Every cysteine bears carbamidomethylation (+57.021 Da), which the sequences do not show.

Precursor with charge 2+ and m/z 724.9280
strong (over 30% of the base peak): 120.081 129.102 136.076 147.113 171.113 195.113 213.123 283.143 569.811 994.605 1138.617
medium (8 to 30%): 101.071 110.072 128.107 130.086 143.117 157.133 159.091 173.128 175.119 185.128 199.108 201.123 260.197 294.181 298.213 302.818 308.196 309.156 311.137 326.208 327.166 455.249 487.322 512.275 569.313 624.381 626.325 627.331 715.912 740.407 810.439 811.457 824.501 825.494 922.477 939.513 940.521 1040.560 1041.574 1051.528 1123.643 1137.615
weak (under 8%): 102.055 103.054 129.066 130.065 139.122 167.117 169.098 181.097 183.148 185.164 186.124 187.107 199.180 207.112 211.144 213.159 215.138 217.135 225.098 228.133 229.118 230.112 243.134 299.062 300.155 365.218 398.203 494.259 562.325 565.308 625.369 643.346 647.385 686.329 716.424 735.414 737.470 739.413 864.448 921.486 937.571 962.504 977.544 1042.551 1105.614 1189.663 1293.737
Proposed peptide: [Acetyl]-LGIEGLSLHNILK (80%)
Interpreted peaks: 102.055 is imm(E) | 110.072 is imm(H) | 128.107 is a1+ | 129.102 is y1-H2O+ | 130.086 is y1-NH3+ | 147.113 is y1+ | 185.128 is a2+ | 195.113 is b2-H2O+ | 213.123 is b2+ | 260.197 is y2+ | 298.213 is a3+ | 300.155 is internal-GIE | 308.196 is b3-H2O+ | 326.208 is b3+ | 455.249 is b4+ | 487.322 is y4+ | 494.259 is b5-H2O+ | 512.275 is b5+ | 562.325 is y10++ | 624.381 is y5+ | 647.385 is y12++ | 715.912 is precursor-H2O++ | 716.424 is precursor-NH3++ | 737.470 is y6+ | 824.501 is y7+ | 937.571 is y8+ | 994.605 is y9+ | 1123.643 is y10+ | 1189.663 is b11+ | 1293.737 is y12+

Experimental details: Sample source (organism): Mus musculus. Recorded for this sample: strain: C57BL/6; material: jejunum enterocytes. Protease for the digest: trypsin. For these spectra the fragmentation method was HCD.